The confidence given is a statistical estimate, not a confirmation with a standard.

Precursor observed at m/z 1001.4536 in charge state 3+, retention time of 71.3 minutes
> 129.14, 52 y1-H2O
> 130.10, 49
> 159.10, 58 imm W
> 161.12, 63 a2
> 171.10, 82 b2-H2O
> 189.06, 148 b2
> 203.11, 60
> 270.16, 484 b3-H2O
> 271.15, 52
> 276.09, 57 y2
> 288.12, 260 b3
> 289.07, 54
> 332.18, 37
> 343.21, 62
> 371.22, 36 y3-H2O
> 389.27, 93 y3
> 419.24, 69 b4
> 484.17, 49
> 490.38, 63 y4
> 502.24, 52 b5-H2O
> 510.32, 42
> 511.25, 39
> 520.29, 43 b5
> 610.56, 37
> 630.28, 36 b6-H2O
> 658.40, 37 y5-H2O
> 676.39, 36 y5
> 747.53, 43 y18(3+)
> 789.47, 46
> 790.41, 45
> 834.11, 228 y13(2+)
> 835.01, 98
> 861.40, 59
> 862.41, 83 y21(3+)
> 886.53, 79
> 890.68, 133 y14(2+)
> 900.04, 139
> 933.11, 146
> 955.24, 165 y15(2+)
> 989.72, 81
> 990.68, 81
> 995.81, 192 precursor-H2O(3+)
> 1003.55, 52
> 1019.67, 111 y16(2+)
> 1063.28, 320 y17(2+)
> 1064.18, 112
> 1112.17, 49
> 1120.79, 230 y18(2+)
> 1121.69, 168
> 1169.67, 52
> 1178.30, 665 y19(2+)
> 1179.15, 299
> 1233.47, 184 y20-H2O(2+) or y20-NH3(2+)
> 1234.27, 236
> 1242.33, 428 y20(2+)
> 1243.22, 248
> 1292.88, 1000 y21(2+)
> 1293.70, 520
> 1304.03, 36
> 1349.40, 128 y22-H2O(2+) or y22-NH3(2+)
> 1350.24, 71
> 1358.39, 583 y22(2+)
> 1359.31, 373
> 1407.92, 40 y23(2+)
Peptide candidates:
  TSVMTQDDSEELPREYMEANWTLEK	99%
Formula: C127H196N32O48S2; Calculated monoisotopic mass: 3001.3321 Da; Explained intensity: 64%; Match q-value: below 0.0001; Taxon: Mus musculus; Observed mass: 3001.339 Da; Order not fixed by the main ion series: T1-S2, P13-N20, E24-K25

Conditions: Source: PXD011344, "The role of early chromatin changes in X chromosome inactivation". The sample was sourced from Mus musculus. Experimental condition: strain: TX1072 female embryonic stem cell line or derived clone; material: embryonic stem cell nuclear extract; extract: anti-FLAG immunoprecipitation, on-bead digest. Digestion was done with trypsin. Run on Orbitrap Fusion, fragmented with HCD. Fragment m/z values are accurate only to about 0.5.